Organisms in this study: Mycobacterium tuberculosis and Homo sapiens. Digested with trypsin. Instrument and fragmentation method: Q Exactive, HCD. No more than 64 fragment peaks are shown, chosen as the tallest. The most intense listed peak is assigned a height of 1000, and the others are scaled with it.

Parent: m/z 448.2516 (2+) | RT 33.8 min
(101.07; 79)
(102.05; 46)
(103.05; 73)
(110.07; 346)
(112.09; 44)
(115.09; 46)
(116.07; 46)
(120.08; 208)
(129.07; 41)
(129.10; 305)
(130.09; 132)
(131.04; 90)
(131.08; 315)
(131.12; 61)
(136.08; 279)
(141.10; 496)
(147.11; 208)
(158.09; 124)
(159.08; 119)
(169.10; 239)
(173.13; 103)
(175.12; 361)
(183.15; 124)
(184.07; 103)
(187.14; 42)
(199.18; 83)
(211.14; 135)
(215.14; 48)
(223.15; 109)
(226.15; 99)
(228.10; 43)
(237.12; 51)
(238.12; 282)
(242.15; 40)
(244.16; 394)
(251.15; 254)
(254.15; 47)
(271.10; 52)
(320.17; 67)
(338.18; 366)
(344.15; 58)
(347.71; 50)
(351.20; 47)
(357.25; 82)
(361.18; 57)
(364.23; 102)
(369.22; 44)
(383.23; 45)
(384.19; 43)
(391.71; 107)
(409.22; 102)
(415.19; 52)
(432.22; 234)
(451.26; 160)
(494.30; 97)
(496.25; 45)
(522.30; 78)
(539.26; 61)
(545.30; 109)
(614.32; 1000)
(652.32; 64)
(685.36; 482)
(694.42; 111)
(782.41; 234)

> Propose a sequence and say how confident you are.
  [+43.0058]-SASLHLPK: 90%

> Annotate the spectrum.
147.11	y1+ +K
244.16	y2+ +P
357.25	y3+ +L
494.30	y4+ +H
694.42	y6+ +SL
347.71	y6++
383.23	y7++ +A
131.04	b1+ +[+43.0058]-S
539.26	b5+
129.10	y1-H2O+
130.09	y1-NH3+
226.15	y2-H2O+
184.07	b2-H2O+
271.10	b3-H2O+
384.19	b4-H2O+
103.05	a1+
110.07	imm. H